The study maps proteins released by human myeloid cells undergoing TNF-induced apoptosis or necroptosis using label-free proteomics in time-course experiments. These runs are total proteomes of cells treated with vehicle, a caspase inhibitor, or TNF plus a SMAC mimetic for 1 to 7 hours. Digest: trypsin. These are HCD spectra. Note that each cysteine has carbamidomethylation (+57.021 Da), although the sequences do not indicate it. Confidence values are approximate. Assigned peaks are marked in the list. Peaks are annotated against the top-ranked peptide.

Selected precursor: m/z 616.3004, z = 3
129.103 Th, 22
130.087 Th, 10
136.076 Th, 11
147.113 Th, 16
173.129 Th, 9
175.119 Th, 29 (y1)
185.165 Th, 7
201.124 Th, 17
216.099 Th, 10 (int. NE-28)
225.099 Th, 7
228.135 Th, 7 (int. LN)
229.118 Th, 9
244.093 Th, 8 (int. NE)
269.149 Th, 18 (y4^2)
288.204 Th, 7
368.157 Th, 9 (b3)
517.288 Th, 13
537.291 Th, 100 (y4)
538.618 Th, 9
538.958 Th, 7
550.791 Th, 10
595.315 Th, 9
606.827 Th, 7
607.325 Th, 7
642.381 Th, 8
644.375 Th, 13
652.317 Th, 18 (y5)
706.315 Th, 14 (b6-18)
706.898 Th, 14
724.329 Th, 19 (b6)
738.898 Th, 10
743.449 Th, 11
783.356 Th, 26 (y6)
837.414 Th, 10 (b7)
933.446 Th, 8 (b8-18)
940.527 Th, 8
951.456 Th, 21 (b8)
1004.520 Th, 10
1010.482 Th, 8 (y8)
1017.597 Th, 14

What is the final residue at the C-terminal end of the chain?
Arginine (R).

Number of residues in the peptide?
Number of residues: 15.

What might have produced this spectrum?
ETHLNELNIMDPQHR [firm]

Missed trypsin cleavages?
The peptide contains none.

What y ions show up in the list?
y1, y4, y5, y6 and y8.

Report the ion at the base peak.
The peak at m/z 537.291 belongs to y4, i.e. the last 4 residues (PQHR), charge 1+.

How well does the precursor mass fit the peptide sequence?
The m/z should be 616.3003 in theory, so the error is +0.1 ppm.